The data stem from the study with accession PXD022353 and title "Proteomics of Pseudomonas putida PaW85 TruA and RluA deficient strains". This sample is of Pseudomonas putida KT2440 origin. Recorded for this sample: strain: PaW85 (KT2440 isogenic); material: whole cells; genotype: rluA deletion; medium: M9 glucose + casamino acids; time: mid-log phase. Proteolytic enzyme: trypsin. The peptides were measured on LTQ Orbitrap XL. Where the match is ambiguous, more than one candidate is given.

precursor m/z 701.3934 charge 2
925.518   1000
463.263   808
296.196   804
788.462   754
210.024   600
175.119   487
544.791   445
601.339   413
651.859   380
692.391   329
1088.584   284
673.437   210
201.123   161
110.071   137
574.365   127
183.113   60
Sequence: VTLYHDVTIGKR
Assignment confidence: confident, 99%
Alternatives: none found
Modifications: none
Molecular formula: C63H104N18O18
Calculated mass: 1400.7776 Da
Mass error: -3.8 ppm
Protein: UDP-3-O-acylglucosamine N-acyltransferase (lpxD, Q88MH0)
Location: 159-170
Observed mass: 1400.772 Da
Residues the ladder does not order: T8-K11
Fragment matches: 175.119 -> y1; 574.365 -> y5; 673.437 -> y6; 788.462 -> y7; 925.518 -> y8; 463.263 -> y8^2+; 1088.584 -> y9; 544.791 -> y9^2+; 601.339 -> y10^2+; 651.859 -> y11^2+; 201.123 -> b2; 183.113 -> b2-18; 296.196 -> b3-18; 692.391 -> prec-18^2+; 110.071 -> immonium H